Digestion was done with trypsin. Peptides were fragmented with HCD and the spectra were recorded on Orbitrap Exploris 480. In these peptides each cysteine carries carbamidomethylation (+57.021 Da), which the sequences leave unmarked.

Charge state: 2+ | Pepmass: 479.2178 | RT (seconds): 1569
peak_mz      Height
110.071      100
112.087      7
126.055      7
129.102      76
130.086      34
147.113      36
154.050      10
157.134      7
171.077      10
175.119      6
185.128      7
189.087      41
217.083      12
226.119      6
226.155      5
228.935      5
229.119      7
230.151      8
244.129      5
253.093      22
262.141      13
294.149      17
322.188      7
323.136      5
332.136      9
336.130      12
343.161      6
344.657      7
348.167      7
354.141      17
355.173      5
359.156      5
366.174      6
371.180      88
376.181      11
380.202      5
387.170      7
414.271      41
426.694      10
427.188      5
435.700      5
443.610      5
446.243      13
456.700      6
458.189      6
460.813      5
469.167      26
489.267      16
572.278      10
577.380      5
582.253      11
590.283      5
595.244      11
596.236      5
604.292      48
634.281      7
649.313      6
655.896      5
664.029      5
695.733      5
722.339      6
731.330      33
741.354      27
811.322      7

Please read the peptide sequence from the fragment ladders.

The precursor is at m/z 479.2178, its charge is 2+, and its neutral mass is 956.421 Da.

The y series goes from the C-terminus, and its starting value is water plus a proton (19.018):
y1 147.113: +128.095 = K
y2 262.141: +115.028 = D
y3 376.181: +114.040 = N
y4 489.267: +113.086 = L/I
y5 604.292: +115.025 = D
y6 741.354: +137.062 = H
The whole peptide (MH+) lies 216.07 above the last y ion, matching possibly D + T, or E + S

b series, read from the N-terminus, beginning at a proton (1.007):
b2 217.083: +216.076 = possibly D + T, or E + S
b3 354.141: +137.058 = H
b4 469.167: +115.026 = D
b5 582.253: +113.086 = L/I
b7 811.322: +229.069 = possibly D + N
Going from the last b ion to the whole peptide (MH+ minus water): 128.10 = K

Reading, N- to C-terminus: <216.076>HDLNDK (unresolved stretches are given as masses). L = Leu or Ile.

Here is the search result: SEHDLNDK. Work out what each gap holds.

- SE: calculated 216.075, observed 216.076
Peptide mass: 956.420 Da (calculated).

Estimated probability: 0.99
Peak identities: 110.071 = H immonium, 371.180 = y(6)++, 129.102 = y(1)-H2O, 604.292 = y(5), 189.087 = a(2), 147.113 = y(1), 130.086 = y(1)-NH3, 741.354 = y(6), 469.167 = b(4), 253.093 = internal-HD, 354.141 = b(3), 489.267 = y(4), 262.141 = y(2), 217.083 = b(2), 336.130 = b(3)-H2O, 582.253 = b(5), 376.181 = y(3), 426.694 = y(7)-H2O++, 229.119 = internal-DL, 811.322 = b(7), 366.174 = internal-HDL, 458.189 = internal-DLND, 343.161 = internal-DLN, 359.156 = y(3)-NH3, 244.129 = y(2)-H2O, 435.700 = y(7)++, 427.188 = y(7)-NH3++